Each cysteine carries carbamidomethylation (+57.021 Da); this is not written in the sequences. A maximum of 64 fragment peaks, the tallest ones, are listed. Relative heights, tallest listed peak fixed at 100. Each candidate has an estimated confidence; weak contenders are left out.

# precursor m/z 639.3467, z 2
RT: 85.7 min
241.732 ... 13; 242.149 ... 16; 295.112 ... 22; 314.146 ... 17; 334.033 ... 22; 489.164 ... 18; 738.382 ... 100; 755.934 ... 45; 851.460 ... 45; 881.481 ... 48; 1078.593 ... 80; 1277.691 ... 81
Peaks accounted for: 738.382 [y6], 851.460 [y7 +L], 1078.593 [y9 +NL], 314.146 [b3 +AQN], 1277.691 [prec]
Putative peptide: AQNLLYTVAER
Certainty: highly likely, 90%
Modified residues: none
Precursor error: +1.0 ppm
Share of listed intensity explained: 64%
Cleavages seen: 4 of 10
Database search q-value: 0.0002
Neutral mass: 1276.679 Da
Order not fixed by the main ion series: A1-Q2, Y6-R11

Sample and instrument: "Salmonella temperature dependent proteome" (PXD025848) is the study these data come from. Origin (species): Salmonella enterica subsp. enterica serovar Typhimurium str. 14028S. Sample conditions: strain: 14028s (NCTC 12023); genotype: wild type; material: whole cell lysate; treatment: growth temperature 20 °C; medium: LB medium. enzyme=trypsin. Run on Q Exactive.